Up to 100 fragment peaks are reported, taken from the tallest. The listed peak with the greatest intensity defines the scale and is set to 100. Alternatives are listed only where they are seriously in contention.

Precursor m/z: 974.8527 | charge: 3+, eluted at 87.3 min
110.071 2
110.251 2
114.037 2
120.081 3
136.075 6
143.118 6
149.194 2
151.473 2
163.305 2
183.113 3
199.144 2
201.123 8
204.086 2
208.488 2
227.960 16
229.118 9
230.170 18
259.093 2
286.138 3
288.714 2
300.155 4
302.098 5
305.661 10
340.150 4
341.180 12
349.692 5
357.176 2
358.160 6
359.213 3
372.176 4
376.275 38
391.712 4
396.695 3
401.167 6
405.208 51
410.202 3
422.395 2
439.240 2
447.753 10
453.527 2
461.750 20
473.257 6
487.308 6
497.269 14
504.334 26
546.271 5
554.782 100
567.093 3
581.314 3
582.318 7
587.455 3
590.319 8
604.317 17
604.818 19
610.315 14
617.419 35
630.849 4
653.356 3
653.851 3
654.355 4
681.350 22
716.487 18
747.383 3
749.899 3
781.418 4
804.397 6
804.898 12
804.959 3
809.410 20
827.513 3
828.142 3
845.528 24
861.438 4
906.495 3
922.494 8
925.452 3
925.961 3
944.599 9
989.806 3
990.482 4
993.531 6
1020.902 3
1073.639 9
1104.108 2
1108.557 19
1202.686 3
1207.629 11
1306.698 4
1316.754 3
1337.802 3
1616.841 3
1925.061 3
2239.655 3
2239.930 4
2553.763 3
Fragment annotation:
376.275 → y1
504.334 → y2
617.419 → y3
716.487 → y4
845.528 → y5
944.599 → y6
1073.639 → y7
1202.686 → y8
359.213 → b1
473.257 → b2
610.315 → b3
305.661 → b3^2
681.350 → b4
341.180 → b4^2
809.410 → b5
405.208 → b5^2
922.494 → b6
461.750 → b6^2
993.531 → b7
497.269 → b7^2
1108.557 → b8
554.782 → b8^2
1207.629 → b9
604.317 → b9^2
1306.698 → b10
653.851 → b10^2
804.397 → b13^2
925.452 → b15^2
487.308 → y2-NH3
827.513 → y5-H2O
396.695 → b5-NH3^2
546.271 → b8-NH3^2
582.318 → a3
653.356 → a4
781.418 → a5
199.144 → int(VV)
201.123 → int(DL-CO)
229.118 → int(DL)
259.093 → int(EE)
286.138 → int(ADV)
300.155 → int(IAD)
302.098 → int(GED)
340.150 → int(EDL-H2O)
358.160 → int(EDL)
372.176 → int(LEE)
401.167 → int(VGED)
110.071 → imm H
230.170 → whole tag
604.818 → b9^2 M+1
654.355 → b10^2 M+1
925.961 → b15^2 M+1
Peptide call: (tmt)-ENHAQIADVVGEDLEEVEVLQK(tmt) (99%)
PTMs: a TMT 6/10/11-plex tag on the N-terminus and a TMT 6/10/11-plex tag on K22; Molecular formula: C121[13C]8H210N30[15N]2O44; Calculated mass: 2921.5388 Da; Precursor mass error: -0.9 ppm; Intensity explained: 79%; Bonds covered: 19 of 21; Protein: Spectrin alpha chain (alpha-Spec, P13395); Location: 1093-1114; Species: Drosophila melanogaster; Observed mass: 2921.536 Da; Residues whose order the peaks leave open: G11-D13

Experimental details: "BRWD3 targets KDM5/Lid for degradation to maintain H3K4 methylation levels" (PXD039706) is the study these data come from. The sample material stems from Drosophila melanogaster. Experimental condition: material: embryos; time: 18-24 h after egg laying; extract: anti-HA immunoprecipitation; mixed conditions: BRWD3-HA IP and Oregon-R control IP, 3 replicates each. Protease for the digest: trypsin. Spectra were acquired by HCD fragmentation; the instrument was Orbitrap Fusion.